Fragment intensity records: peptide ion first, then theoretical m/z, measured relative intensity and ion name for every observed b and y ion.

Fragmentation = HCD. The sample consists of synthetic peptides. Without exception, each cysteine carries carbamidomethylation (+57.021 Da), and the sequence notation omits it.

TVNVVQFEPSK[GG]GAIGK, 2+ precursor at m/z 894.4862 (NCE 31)
(147.11,4) "y_1"
(201.12,21) "b_2"
(204.13,22) "y_2"
(315.17,84) "b_3"
(317.22,9) "y_3"
(388.26,3) "y_4"
(414.23,62) "b_4"
(436.25,2) "y_8^2"
(445.28,18) "y_5"
(513.30,17) "b_5"
(574.31,2) "y_10^2"
(638.34,3) "y_11^2"
(641.36,6) "b_6"
(687.41,8) "y_6"
(687.87,5) "y_12^2"
(737.41,3) "y_13^2"
(774.45,5) "y_7"
(788.43,6) "b_7"
(794.43,6) "y_14^2"
(871.50,100) "y_8"
(917.47,4) "b_8"
(1000.54,34) "y_9"
(1147.61,56) "y_10"
(1275.67,41) "y_11"
(1374.74,38) "y_12"
(1473.81,5) "y_13"
(1587.85,3) "y_14"

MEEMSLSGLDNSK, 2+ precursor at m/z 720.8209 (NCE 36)
(147.11,7) "y_1"
(234.14,18) "y_2"
(261.09,100) "b_2"
(348.19,32) "y_3"
(390.13,62) "b_3"
(463.21,35) "y_4"
(521.17,2) "b_4"
(576.30,11) "y_5"
(633.32,40) "y_6"
(720.35,75) "y_7"
(833.44,23) "y_8"
(920.47,41) "y_9"
(1051.51,17) "y_10"
(1180.55,13) "y_11"
(1309.59,3) "y_12"

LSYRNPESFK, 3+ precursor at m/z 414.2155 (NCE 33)
(147.11,86) "y_1"
(201.12,12) "b_2"
(294.18,31) "y_2"
(304.16,12) "y_5^2"
(381.21,32) "y_3"
(439.23,5) "y_7^2"
(510.26,10) "y_4"
(520.29,5) "b_4"
(520.76,37) "y_8^2"
(564.28,100) "y_9^2"
(607.31,16) "y_5"
(634.33,18) "b_5"
(721.35,7) "y_6"
(731.38,7) "b_6"
(860.43,3) "b_7"
(877.45,4) "y_7"

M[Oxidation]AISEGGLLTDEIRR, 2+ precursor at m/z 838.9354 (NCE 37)
(175.12,100) "y_1"
(219.08,65) "b_2"
(331.22,6) "y_2"
(332.16,61) "b_3"
(419.20,6) "b_4"
(444.30,23) "y_3"
(451.76,4) "y_7^2"
(508.30,8) "y_8^2"
(536.81,11) "y_9^2"
(565.32,89) "y_10^2"
(573.35,74) "y_4"
(629.84,11) "y_11^2"
(662.28,3) "b_7"
(673.36,37) "y_12^2"
(688.37,12) "y_5"
(729.90,36) "y_13^2"
(765.42,51) "y_14^2"
(789.42,19) "y_6"
(902.51,11) "y_7"
(1015.59,3) "y_8"
(1072.61,7) "y_9"
(1129.63,19) "y_10"
(1258.68,9) "y_11"
(1345.71,25) "y_12"
(1458.79,3) "y_13"
(1502.75,2) "b_14"

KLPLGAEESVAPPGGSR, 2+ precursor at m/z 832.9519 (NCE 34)
(175.12,13) "y_1"
(242.19,6) "b_2"
(262.15,2) "y_2"
(339.24,1) "b_3"
(376.19,4) "y_4"
(473.25,14) "y_5"
(570.30,100) "y_6"
(641.34,56) "y_7"
(712.36,40) "y_15^2"
(740.40,17) "y_8"
(768.90,6) "y_16^2"
(827.44,43) "y_9"
(956.48,31) "y_10"
(1024.57,1) "b_10"
(1085.52,25) "y_11"
(1156.56,15) "y_12"
(1213.58,54) "y_13"
(1326.66,12) "y_14"
(1423.72,18) "y_15"

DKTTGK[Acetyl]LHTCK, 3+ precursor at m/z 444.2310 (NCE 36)
(147.11,34) "y_1"
(244.13,36) "b_2"
(273.13,13) "y_4^2"
(307.14,61) "y_2"
(329.67,2) "y_5^2"
(345.18,9) "b_3"
(408.19,100) "y_3"
(414.72,18) "y_6^2"
(443.23,40) "y_7^2"
(493.76,48) "y_8^2"
(544.28,16) "y_9^2"
(545.25,90) "y_4"
(658.33,61) "y_5"
(828.44,18) "y_6"
(885.46,84) "y_7"
(986.51,14) "y_8"

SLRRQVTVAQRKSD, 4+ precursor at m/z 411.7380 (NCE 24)
(134.04,14) "y_1"
(421.25,43) "b_7^2"
(452.75,29) "y_8^2"
(470.79,43) "b_8^2"
(475.29,100) "b_12^3"
(504.30,43) "b_13^3"

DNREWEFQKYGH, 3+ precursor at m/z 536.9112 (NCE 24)
(156.08,67) "y_1"
(376.16,33) "y_3"
(390.20,100) "y_6^2"
(415.68,33) "b_6^2"
(504.26,67) "y_4"
(632.32,67) "y_5"
(701.30,33) "b_5"
(727.33,67) "b_11^2"
(779.38,67) "y_6"
(830.34,100) "b_6"

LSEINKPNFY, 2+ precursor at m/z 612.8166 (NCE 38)
(182.08,44) "y_1"
(201.12,40) "b_2"
(329.15,23) "y_2"
(330.17,33) "b_3"
(443.19,6) "y_3"
(443.25,4) "b_4"
(540.25,100) "y_4"
(556.27,4) "y_9^2"
(668.34,32) "y_5"
(782.38,29) "y_6"
(895.47,15) "y_7"
(896.48,8) "b_8"
(1024.51,7) "y_8"
(1111.54,9) "y_9"

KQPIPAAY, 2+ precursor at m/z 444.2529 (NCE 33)
(182.08,100) "y_1"
(234.15,2) "b_4^2"
(253.12,23) "y_2"
(257.16,7) "b_2"
(282.68,8) "b_5^2"
(318.20,1) "b_6^2"
(324.16,2) "y_3"
(354.21,3) "b_3"
(421.21,14) "y_4"
(467.30,37) "b_4"
(564.35,2) "b_5"
(635.39,31) "b_6"
(706.42,15) "b_7"